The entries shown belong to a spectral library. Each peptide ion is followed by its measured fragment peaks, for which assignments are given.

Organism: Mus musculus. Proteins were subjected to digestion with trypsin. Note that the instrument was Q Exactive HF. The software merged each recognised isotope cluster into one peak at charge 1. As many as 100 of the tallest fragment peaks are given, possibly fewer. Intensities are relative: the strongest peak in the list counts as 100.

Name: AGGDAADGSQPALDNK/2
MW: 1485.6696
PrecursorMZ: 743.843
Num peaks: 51
144.563 3
167.055 9
168.474 3
169.097 6 internal-PA
171.843 3
175.119 3
186.087 3 b3
199.349 4
208.319 3
225.043 7
230.077 11 internal-DN
256.092 4
261.156 13 y2
273.119 5 a4
279.399 4
296.591 4
299.059 30
301.115 27 b4
327.130 22
345.808 4
354.140 5 b5-18
359.028 9
362.203 4
372.151 9 b5
376.182 18 y3
397.179 7
397.207 5 internal-PALD
398.167 5
421.533 5
430.669 4
443.188 4 b6
489.267 13 y4
504.540 7
532.167 5
657.355 100 y6
729.386 9
787.063 5
812.316 9 b10-18
858.470 5
872.446 6 y8
929.469 17 y9
930.410 11
939.188 5
1044.495 62 y10
1115.532 33 y11
1131.460 6
1133.217 6
1186.573 11 y12
1266.502 12
1476.902 6
1529.621 6
Assignment confidence: 99%